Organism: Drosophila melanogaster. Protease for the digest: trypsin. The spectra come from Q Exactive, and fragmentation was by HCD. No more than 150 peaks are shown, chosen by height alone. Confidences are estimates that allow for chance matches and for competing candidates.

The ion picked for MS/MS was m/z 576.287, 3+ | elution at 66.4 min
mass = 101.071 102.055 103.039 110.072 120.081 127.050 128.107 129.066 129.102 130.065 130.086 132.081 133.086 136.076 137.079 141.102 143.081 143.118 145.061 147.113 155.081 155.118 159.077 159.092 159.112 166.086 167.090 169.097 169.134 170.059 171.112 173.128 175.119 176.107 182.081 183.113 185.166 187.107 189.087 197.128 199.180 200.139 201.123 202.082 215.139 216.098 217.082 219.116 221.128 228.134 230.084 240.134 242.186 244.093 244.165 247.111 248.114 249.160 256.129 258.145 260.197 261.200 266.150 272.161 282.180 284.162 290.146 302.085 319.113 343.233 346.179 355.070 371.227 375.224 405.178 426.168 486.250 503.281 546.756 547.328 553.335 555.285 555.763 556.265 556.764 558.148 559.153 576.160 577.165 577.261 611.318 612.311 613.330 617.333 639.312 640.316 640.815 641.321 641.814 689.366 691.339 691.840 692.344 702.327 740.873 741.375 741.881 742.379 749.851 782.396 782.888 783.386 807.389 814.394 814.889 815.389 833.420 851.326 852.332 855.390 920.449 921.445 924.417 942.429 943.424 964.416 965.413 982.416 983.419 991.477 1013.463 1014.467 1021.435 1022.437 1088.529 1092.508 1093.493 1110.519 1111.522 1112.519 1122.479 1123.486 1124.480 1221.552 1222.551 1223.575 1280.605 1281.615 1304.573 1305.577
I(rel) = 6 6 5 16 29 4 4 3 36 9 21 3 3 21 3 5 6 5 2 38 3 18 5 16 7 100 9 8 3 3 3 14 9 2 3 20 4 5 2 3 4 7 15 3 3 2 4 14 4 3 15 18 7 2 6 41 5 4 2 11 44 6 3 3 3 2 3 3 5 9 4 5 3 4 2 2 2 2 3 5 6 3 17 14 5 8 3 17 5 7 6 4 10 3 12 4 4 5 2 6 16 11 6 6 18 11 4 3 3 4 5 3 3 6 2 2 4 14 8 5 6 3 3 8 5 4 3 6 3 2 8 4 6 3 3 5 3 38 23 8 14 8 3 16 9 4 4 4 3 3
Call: no reliable match